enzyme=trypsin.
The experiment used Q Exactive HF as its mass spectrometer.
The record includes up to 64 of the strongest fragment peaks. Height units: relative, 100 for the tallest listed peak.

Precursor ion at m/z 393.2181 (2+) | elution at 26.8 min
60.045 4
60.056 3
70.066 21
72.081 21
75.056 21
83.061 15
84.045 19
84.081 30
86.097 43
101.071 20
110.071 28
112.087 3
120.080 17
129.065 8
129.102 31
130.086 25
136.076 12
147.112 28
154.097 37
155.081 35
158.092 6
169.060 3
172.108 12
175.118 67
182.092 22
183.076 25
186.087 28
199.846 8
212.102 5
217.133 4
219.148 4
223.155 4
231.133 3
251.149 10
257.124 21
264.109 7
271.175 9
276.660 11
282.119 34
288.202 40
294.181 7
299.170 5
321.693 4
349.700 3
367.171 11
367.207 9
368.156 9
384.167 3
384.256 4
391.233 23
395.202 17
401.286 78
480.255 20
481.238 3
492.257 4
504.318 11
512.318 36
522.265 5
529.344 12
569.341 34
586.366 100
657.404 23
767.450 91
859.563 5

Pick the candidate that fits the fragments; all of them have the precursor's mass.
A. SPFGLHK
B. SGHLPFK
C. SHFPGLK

Candidate B: SGHLPFK. Match counts for b and y ions: 2 for A, 8 for B and 2 for C.

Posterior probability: 0.98
Fragment matches: 60.045 -> a1 | 70.066 -> imm(P) | 84.081 -> imm(K-NH3) | 86.097 -> imm(L/I) | 110.071 -> imm(H) | 120.080 -> imm(F) | 129.102 -> y1-H2O | 130.086 -> y1-NH3 | 147.112 -> y1 | 264.109 -> b3-H2O | 282.119 -> b3 | 294.181 -> y2 | 349.700 -> y6²⁺ | 367.207 -> a4 | 391.233 -> y3 | 395.202 -> b4 | 492.257 -> b5 | 504.318 -> y4
Probably mixed in: QAGQLLR (2+), giving 175.118 -> y1 | 257.124 -> b3 | 288.202 -> y2 | 401.286 -> y3 | 529.344 -> y4 | 586.366 -> y5 | 657.404 -> y6